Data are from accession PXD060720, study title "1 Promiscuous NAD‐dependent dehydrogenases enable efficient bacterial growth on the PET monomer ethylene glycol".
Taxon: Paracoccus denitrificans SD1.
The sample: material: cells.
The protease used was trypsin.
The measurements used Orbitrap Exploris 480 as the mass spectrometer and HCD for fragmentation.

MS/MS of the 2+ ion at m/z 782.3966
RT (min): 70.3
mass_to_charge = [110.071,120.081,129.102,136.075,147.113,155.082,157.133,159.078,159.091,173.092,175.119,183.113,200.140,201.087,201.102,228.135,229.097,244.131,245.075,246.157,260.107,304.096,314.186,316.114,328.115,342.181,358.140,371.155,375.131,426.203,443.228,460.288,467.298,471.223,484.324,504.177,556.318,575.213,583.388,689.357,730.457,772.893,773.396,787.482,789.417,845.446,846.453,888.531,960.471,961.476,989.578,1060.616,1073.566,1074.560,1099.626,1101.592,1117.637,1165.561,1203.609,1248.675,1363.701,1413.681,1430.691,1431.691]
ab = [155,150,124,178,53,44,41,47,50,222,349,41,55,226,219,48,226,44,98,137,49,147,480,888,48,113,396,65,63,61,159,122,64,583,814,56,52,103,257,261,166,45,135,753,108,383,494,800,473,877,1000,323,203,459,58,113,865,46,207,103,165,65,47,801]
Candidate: AEDMGATTGFVPVLR
Est. probability: 0.99
PTMs: none
Molecular formula: C68H110N18O22S
Theoretical neutral mass: 1562.7763 Da
Mass error: +1.5 ppm
Cleavages seen: 11 of 14
Protein's organism: Paracoccus denitrificans
Residues whose order the peaks leave open: A1-E2, P12-L14
Peak identities:
imm(F) 120.081
int. TG 159.078
a_2 173.092
y_1 175.119
b_2 201.087
int. ED 245.075
int. MGA 260.107
int. DMG 304.096
b_3 316.114
int. DMGA 375.131
y_4-NH3 467.298
y_4 484.324
b_5 504.177
b_6 575.213
y_5 583.388
y_6 730.457
precursor-H2O 2+ 773.396
y_7 787.482
y_8 888.531
y_9 989.578
y_10 1060.616
y_11-H2O 1099.626
y_11 1117.637
y_12 1248.675
y_13 1363.701